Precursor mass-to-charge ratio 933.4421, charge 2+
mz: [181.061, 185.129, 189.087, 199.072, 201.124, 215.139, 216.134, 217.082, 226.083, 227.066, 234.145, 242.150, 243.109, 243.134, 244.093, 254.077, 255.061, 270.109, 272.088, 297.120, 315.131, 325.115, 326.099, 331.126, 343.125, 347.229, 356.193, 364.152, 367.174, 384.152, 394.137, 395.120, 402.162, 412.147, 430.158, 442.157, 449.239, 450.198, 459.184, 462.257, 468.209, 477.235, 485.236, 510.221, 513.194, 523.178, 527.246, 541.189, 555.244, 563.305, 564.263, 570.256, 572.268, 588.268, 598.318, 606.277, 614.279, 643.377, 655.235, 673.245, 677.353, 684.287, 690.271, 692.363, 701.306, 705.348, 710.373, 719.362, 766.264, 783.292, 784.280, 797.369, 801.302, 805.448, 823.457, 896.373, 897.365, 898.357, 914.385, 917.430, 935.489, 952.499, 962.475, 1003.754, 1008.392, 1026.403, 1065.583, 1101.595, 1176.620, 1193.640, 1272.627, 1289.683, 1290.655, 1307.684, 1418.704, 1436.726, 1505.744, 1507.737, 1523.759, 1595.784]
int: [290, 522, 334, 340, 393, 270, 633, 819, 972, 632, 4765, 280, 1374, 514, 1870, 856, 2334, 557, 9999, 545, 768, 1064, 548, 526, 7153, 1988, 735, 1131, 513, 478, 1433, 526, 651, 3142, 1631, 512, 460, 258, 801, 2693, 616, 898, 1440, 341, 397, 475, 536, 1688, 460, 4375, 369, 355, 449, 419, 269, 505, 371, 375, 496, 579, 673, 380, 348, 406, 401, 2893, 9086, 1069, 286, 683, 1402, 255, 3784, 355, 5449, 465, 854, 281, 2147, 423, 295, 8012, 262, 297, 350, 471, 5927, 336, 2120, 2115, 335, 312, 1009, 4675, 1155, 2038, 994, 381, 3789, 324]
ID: [+27.9949]-NEASENQLEIFTDISK
Estimated confidence: more likely than not
Neutral mass: 1864.870 Da
Marked peaks: 189.087 int. SE-CO, 199.072 int. SE-H2O, 201.124 int. IS, 215.139 int. LE-CO, 216.134 y2-H2O, 217.082 int. SE, 234.145 y2, 242.150 int. QL, 243.109 int. NQ, 243.134 int. LE, 244.093 a2, 254.077 b2-H2O, 255.061 b2-NH3, 272.088 b2, 315.131 a3, 325.115 b3-H2O, 326.099 b3-NH3, 331.126 int. SEN, 343.125 b3, 347.229 y3, 356.193 int. NQL, 364.152 int. FTD, 402.162 a4, 412.147 b4-H2O, 430.158 b4, 459.184 int. SENQ, 462.257 y4, 477.235 int. IFTD, 485.236 int. ENQL, 541.189 b5-H2O, 563.305 y5, 655.235 b6-H2O, 673.245 b6, 692.363 y6-H2O, 710.373 y6, 783.292 b7-H2O, 784.280 b7-NH3, 801.302 b7, 805.448 y7-H2O, 823.457 y7, 896.373 b8-H2O, 897.365 b8-NH3, 914.385 b8, 952.499 y8, 1026.403 b9-NH3, 1065.583 y9, 1176.620 y10-NH3, 1193.640 y10, 1289.683 y11-H2O, 1290.655 y11-NH3, 1307.684 y11, 1436.726 y12, 1505.744 y13-H2O, 1523.759 y13

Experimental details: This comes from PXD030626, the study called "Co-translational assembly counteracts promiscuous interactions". The sample was obtained from Saccharomyces cerevisiae. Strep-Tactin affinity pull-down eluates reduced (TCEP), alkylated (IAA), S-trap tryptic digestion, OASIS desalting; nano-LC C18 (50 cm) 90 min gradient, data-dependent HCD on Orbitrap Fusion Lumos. Proteins were subjected to digestion with trypsin. Acquisition instrument: Orbitrap Fusion Lumos. Charge deconvolution was applied to those fragments whose charge was readable.